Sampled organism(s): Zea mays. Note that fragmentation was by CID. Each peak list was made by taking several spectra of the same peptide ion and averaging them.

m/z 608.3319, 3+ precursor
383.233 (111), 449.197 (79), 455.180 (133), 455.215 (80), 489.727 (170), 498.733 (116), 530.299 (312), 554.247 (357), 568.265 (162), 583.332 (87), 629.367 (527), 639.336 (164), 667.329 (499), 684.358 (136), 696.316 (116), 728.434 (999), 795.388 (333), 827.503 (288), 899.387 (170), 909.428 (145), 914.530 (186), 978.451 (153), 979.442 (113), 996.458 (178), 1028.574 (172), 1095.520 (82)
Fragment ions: y3 +HVK (383.233), y4 +F (530.299), y5 +V (629.367), y6 +V (728.434), y7 +V (827.503), y8 +S (914.530), y9 +N (1028.574), b5 (554.247), b6 +I (667.329), b7 +Q (795.388), b8 +N (909.428), b9 +S (996.458), b10 +V (1095.520), b9-H2O (978.451), a6 (639.336), internal PQDN (455.180), internal PQDNI (568.265), internal PQDNIQ (696.316), b9-H2O+i (979.442)
Peptide candidates:
#1 VPQDNIQNSVVVFHVK - highly likely
#2 PVQDNIQNSVVVFHVK - less likely
PTMs: none | Calculated mass: 1821.9737 Da | Intensity explained: 86% | Order taken from the database: V1-N5, H14-K16